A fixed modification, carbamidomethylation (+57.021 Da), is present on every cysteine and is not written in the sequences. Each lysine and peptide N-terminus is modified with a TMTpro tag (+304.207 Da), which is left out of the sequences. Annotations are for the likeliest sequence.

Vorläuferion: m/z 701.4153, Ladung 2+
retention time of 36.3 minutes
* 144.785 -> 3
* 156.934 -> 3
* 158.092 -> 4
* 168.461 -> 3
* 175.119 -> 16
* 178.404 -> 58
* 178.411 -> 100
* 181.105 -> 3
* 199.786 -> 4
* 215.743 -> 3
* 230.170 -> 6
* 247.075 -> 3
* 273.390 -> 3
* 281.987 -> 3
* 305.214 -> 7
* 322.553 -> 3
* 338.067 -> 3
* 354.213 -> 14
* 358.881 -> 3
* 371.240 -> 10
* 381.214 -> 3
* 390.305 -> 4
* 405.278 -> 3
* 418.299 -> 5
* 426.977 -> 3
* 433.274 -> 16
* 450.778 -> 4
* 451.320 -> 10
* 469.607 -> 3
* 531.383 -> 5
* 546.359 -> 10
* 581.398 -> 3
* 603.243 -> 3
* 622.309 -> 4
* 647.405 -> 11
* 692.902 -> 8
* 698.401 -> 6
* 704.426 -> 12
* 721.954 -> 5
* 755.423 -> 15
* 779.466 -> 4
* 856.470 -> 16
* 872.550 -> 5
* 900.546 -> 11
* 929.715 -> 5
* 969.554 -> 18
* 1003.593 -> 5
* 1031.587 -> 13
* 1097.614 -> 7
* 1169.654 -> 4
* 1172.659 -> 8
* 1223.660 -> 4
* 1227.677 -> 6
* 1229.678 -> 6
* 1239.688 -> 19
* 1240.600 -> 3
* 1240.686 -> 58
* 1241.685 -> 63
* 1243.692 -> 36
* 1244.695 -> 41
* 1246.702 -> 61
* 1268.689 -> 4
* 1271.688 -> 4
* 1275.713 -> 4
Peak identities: 175.119 [y1 +R] | 371.240 [y3 +PV] | 698.401 [y6 +PVM] | 755.423 [y7 +G] | 856.470 [y8 +T] | 969.554 [y9 +L] | 433.274 [b1 +Q] | 546.359 [b2 +L] | 647.405 [b3 +T] | 704.426 [b4 +G] | 900.546 [b6 +PV] | 1031.587 [b7 +M] | 158.092 [y1-NH3] | 354.213 [y3-NH3] | 405.278 [a1] | 872.550 [a6] | 1003.593 [a7] | 692.902 [p-NH3²⁺] | 305.214 [whole tag]
Best match: QLTGPVMPVR, 99%
Monoisotopic mass: 1400.8134 Da
Mass error: +1.9 ppm
Matched intensity: 25%
Taxon: Homo sapiens
Specificity: one end was not made by the enzyme
Order not shown by the fragments: P5-V6, P8-V9

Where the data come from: Species: Homo sapiens. Recorded for this sample: strain: HCT116; material: cell lysate; extract: soluble fraction after 48-58 °C heat gradient; multiplexed treatments: water control, O-acetyl-ADP-ribose, ADP-ribose, nicotinamide, NAD, AMP (1 mM each). The peptides come from proteins digested with trypsin. Which instrument and fragmentation? Orbitrap Fusion Lumos and HCD.